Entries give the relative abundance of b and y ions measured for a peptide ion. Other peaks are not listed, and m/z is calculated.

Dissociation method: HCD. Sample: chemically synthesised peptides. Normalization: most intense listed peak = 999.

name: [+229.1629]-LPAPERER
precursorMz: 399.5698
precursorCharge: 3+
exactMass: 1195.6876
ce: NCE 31
m/z & Rel. Int. & ion \\
175.119 & 506 & y1 \\
230.635 & 205 & y3++ \\
304.162 & 55 & y2 \\
343.254 & 999 & b1 \\
343.683 & 164 & y5++ \\
379.201 & 27 & y6++ \\
427.728 & 807 & y7++ \\
440.307 & 41 & b2 \\
447.274 & 110 & b6++ \\
460.263 & 27 & y3 \\
511.344 & 410 & b3 \\
511.795 & 123 & b7++ \\
589.305 & 27 & y4 \\
686.358 & 96 & y5 \\
737.440 & 55 & b5 \\
757.395 & 27 & y6 \\
854.448 & 68 & y7 \\

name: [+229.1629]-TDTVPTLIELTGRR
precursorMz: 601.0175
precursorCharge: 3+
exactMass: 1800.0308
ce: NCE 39
m/z & Rel. Int. & ion \\
175.119 & 480 & y1 \\
194.624 & 20 & y3++ \\
245.148 & 40 & y4++ \\
301.690 & 250 & y5++ \\
331.218 & 80 & b1 \\
366.212 & 80 & y6++ \\
388.242 & 70 & y3 \\
422.754 & 130 & y7++ \\
446.245 & 290 & b2 \\
479.296 & 100 & y8++ \\
489.289 & 140 & y4 \\
529.819 & 20 & y9++ \\
547.292 & 599 & b3 \\
578.346 & 360 & y10++ \\
602.373 & 160 & y5 \\
627.880 & 40 & y11++ \\
646.361 & 999 & b4 \\
678.404 & 180 & y12++ \\
731.416 & 170 & y6 \\
735.917 & 50 & y13++ \\
743.414 & 20 & b5 \\
813.967 & 90 & b13++ \\
844.461 & 330 & b6 \\
957.545 & 140 & b7 \\
1058.632 & 20 & y9 \\
1070.630 & 20 & b8 \\
1155.684 & 60 & y10 \\
1199.672 & 20 & b9 \\

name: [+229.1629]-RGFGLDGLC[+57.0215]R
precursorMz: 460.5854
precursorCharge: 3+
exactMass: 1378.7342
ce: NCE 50
m/z & Rel. Int. & ion \\
175.119 & 999 & y1 \\
193.639 & 320 & b1++ \\
222.150 & 130 & b2++ \\
295.684 & 40 & b3++ \\
324.195 & 240 & b4++ \\
335.150 & 390 & y2 \\
380.737 & 100 & b5++ \\
386.271 & 110 & b1 \\
438.250 & 719 & b6++ \\
443.293 & 40 & b2 \\
448.234 & 90 & y3 \\
466.761 & 90 & b7++ \\
505.255 & 819 & y4 \\
523.303 & 40 & b8++ \\
590.361 & 90 & b3 \\
620.282 & 210 & y5 \\
647.383 & 180 & b4 \\
760.467 & 50 & b5 \\
790.388 & 60 & y7 \\
875.494 & 190 & b6 \\
932.515 & 50 & b7 \\
937.456 & 10 & y8 \\
994.477 & 40 & y9 \\

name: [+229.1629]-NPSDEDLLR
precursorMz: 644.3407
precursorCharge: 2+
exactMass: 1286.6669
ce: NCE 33
m/z & Rel. Int. & ion \\
175.119 & 679 & y1 \\
288.203 & 50 & y2 \\
344.213 & 999 & b1 \\
401.287 & 929 & y3 \\
441.266 & 20 & b2 \\
472.738 & 20 & y8++ \\
516.314 & 110 & y4 \\
528.298 & 40 & b3 \\
643.325 & 310 & b4 \\
645.357 & 340 & y5 \\
760.384 & 10 & y6 \\
772.367 & 50 & b5 \\
847.416 & 20 & y7 \\
887.394 & 350 & b6 \\
944.468 & 260 & y8 \\
1000.478 & 120 & b7 \\
1113.562 & 60 & b8 \\

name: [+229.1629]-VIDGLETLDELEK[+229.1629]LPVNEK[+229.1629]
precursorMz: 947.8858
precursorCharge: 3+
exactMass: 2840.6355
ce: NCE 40
m/z & Rel. Int. & ion \\
329.239 & 649 & b1 \\
376.276 & 350 & y1 \\
442.323 & 240 & b2 \\
505.318 & 150 & y2 \\
557.350 & 759 & b3 \\
614.371 & 270 & b4 \\
619.361 & 330 & y3 \\
643.416 & 80 & y7++ \\
707.937 & 40 & y8++ \\
718.430 & 90 & y4 \\
727.455 & 240 & b5 \\
764.479 & 40 & y9++ \\
815.482 & 999 & y5 \\
829.000 & 100 & y10++ \\
856.498 & 260 & b6 \\
928.567 & 230 & y6 \\
957.545 & 360 & b7 \\
1014.087 & 90 & b14++ \\
1070.630 & 90 & b8 \\
1143.154 & 40 & y16++ \\
1185.656 & 290 & b9 \\
1285.824 & 50 & y7 \\
1314.699 & 150 & b10 \\
1414.867 & 40 & y8 \\
1427.783 & 90 & b11 \\
1556.826 & 130 & b12 \\

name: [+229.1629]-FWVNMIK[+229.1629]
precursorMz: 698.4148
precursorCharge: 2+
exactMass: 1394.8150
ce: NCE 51
m/z & Rel. Int. & ion \\
376.276 & 290 & y1 \\
377.239 & 999 & b1 \\
489.360 & 100 & y2 \\
563.318 & 360 & b2 \\
620.400 & 40 & y3 \\
662.386 & 130 & b3 \\
734.443 & 30 & y4 \\
776.429 & 120 & b4 \\
833.512 & 10 & y5 \\